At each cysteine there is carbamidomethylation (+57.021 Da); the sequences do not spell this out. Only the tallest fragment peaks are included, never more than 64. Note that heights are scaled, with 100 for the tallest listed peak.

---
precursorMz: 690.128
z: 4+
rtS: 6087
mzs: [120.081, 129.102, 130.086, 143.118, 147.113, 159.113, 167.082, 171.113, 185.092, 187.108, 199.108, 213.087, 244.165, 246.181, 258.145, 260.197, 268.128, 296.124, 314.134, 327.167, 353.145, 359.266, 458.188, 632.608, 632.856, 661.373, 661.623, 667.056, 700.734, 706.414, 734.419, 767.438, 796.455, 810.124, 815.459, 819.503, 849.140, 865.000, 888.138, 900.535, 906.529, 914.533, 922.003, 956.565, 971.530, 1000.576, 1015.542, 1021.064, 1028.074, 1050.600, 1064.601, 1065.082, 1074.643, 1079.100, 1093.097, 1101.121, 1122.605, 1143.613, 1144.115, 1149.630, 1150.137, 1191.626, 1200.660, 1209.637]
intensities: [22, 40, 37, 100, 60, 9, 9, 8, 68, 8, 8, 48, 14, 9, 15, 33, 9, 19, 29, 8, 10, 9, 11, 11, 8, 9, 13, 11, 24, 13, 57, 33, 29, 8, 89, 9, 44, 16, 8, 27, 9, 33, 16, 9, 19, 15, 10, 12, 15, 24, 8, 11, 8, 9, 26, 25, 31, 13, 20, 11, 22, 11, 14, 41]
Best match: DPTGSVTTSPIRAASEIQAFRNVVLK
Estimated confidence: 90%
Modifications: none
Chemical formula: C120H201N35O39
Calculated mass: 2756.4821 Da
Share of listed intensity explained: 57%
Bond coverage: 13 of 25
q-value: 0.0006
Protein match: Uncharacterized protein LOC113501504 isoform X1 (LOC113501504, A0A7E5WE84)
Location: 62-87
Taxon: Trichoplusia ni
Precursor neutral mass: 2756.483 Da
Residues the ladder does not order: P10-I17, Q18-V23
Peaks accounted for: y1 = 147.113; y2 = 260.197; y3 = 359.266; y9 = 1074.643; y17(2+) = 956.565; y18(3+) = 667.056; y19(2+) = 1050.600; y19(3+) = 700.734; y20(2+) = 1101.121; y20(3+) = 734.419; y21(3+) = 767.438; y22(3+) = 796.455; y23(3+) = 815.459; y24(3+) = 849.140; y25(4+) = 661.373; b2 = 213.087; b3 = 314.134; b5 = 458.188; y1-18 = 129.102; y1-17 = 130.086; b3-18 = 296.124; b4-18 = 353.145; a2 = 185.092; int. SV-28 = 159.113; int. PT-28 = 171.113; int. SV = 187.108; int. PT = 199.108; immonium F = 120.081; y25(4+)+i = 661.623

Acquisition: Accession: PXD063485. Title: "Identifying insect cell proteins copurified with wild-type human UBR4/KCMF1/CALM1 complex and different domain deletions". This sample is of Trichoplusia ni origin. The sample: strain: High Five cells; material: purified recombinant human UBR4/KCMF1/CALM1 complex with copurified insect proteins; extract: HisTrap affinity and size-exclusion purification. The proteins underwent trypsin digestion. Data were collected with HCD fragmentation on Orbitrap Exploris 480.